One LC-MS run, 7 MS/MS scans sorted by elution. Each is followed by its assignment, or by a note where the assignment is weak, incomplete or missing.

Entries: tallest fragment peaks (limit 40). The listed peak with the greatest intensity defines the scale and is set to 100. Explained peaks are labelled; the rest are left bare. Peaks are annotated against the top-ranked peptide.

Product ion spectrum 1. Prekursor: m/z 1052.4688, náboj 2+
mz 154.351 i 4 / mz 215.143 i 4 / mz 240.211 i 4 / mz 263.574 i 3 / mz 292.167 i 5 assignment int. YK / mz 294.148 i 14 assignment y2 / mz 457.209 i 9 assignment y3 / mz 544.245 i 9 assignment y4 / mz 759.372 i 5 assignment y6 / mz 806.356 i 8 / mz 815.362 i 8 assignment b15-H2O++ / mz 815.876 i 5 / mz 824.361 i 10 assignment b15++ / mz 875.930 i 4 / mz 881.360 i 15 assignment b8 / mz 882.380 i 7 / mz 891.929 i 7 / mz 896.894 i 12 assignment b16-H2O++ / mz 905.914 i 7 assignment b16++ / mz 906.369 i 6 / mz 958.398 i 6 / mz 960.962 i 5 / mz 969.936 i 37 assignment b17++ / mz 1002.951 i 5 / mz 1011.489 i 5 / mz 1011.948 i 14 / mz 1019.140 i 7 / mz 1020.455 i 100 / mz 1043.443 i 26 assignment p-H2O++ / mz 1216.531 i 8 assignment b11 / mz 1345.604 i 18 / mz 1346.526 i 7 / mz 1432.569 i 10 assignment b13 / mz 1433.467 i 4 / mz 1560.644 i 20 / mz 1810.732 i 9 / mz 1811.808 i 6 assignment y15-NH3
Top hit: STSYNRGDSTFESKSYKM(ox)
Probability: 90%
Runners-up: -

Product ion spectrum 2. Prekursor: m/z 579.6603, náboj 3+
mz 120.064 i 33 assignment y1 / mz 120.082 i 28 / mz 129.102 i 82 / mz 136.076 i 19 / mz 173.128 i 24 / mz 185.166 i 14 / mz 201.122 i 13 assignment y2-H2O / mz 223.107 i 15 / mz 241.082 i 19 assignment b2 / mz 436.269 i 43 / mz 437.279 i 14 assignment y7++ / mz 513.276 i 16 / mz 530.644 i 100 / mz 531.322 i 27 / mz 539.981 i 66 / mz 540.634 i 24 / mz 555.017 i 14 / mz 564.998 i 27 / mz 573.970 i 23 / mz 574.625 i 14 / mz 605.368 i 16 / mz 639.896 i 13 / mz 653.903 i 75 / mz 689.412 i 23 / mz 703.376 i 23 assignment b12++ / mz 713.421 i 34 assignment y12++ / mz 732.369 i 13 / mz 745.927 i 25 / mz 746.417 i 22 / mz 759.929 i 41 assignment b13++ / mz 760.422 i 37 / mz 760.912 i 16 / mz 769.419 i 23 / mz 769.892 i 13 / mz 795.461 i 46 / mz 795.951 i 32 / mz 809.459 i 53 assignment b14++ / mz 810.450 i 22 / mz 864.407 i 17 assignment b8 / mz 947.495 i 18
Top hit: (pyro)-QEAPGLREKRKELVT
Probability: 90%
Runners-up: -

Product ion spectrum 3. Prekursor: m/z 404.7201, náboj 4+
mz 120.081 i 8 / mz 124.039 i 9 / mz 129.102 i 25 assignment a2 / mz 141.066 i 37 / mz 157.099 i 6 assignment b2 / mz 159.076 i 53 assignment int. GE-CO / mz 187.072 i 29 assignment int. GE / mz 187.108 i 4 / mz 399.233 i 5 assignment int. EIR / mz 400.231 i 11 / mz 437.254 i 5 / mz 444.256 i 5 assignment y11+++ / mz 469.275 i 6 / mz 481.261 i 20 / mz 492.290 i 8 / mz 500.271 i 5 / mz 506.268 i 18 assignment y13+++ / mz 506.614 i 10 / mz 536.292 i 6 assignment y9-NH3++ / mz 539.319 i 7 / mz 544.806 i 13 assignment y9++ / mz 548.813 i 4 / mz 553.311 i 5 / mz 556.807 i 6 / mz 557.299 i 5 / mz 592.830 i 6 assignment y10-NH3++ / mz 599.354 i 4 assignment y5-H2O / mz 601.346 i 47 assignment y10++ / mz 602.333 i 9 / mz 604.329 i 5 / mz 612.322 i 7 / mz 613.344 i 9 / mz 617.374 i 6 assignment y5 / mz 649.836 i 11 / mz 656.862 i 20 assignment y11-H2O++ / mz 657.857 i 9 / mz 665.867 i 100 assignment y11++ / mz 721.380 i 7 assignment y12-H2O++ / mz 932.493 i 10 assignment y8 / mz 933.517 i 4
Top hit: VGEEIRPSMNRKLS
Probability: 98%
Runners-up: -

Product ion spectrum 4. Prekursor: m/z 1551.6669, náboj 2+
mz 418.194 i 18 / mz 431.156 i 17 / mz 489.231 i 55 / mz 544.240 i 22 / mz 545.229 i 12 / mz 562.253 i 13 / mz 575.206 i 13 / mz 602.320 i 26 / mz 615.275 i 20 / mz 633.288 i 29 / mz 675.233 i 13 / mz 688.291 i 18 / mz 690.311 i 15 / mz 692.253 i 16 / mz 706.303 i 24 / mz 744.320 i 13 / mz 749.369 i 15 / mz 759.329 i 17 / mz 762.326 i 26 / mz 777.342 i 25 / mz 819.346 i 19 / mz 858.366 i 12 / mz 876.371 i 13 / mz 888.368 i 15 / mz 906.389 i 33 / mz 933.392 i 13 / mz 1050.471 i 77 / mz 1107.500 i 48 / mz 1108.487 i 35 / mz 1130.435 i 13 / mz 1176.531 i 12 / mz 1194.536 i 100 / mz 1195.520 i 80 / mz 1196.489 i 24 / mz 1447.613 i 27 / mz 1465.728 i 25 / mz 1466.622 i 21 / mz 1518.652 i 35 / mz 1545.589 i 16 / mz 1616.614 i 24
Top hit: not identified

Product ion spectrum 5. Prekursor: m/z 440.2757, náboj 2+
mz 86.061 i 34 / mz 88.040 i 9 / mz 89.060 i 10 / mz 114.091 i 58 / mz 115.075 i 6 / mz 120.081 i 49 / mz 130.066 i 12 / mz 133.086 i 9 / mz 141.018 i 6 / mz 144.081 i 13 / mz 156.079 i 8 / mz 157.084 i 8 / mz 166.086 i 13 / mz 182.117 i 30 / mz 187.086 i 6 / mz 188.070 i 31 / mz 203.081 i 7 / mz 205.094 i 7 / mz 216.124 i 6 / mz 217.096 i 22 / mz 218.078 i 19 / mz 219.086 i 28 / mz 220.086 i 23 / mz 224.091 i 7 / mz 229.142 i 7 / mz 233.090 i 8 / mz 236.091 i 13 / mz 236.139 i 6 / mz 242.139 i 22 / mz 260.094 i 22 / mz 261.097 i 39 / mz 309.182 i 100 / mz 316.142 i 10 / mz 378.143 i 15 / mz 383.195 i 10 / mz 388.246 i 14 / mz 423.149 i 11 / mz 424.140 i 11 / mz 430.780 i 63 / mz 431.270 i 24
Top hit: no peptide assigned

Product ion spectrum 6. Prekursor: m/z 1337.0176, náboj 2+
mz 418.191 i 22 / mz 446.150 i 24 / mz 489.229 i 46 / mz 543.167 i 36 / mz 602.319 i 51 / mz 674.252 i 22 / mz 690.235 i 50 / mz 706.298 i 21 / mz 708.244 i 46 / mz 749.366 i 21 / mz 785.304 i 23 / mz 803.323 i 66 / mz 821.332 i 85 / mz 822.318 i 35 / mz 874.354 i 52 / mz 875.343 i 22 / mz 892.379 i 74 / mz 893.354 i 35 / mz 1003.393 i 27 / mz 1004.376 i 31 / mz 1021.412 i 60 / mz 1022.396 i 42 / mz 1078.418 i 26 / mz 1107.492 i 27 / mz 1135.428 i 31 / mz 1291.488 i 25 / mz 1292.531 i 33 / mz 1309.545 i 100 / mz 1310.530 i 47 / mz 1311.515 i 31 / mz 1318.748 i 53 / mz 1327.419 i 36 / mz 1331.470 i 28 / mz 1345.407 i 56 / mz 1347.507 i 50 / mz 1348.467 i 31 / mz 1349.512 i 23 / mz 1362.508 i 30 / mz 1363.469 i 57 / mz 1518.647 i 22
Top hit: not identified

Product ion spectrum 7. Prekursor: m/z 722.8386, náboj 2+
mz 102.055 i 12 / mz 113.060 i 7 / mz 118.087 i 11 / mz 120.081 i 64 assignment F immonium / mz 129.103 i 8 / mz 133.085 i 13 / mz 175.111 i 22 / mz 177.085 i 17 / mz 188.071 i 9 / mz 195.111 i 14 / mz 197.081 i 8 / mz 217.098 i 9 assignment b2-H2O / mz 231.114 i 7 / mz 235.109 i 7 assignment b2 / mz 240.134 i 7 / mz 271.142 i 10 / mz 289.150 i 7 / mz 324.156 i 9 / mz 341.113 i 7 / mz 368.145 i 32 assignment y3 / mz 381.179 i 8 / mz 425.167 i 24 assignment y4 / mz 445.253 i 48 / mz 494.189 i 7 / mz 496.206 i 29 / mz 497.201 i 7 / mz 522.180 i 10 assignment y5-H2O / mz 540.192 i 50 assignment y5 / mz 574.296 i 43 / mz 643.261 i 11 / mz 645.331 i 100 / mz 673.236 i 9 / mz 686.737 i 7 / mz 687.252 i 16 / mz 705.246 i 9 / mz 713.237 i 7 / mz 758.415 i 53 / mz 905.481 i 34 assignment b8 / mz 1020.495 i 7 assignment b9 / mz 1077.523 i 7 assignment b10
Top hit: SFTSKRTPDGFDS
Probability: 30%
Runners-up: -

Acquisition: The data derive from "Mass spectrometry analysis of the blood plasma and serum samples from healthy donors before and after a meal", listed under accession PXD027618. Source species: Homo sapiens. Healthy donors gave serum before a meal and 3, 5, 7 and 9 h after a meal to follow how microbiota-derived (non-human) peptides in the bloodstream change over time after food intake. Serum peptidomes were searched against a combined human and human-microbiota protein database. Sample details: material: blood serum; clinical group: healthy; extract: endogenous peptides (below 10 kDa ultrafiltrate, C18 desalted). Data were acquired on peptides that had not been treated with a protease. Instrument = Q Exactive HF.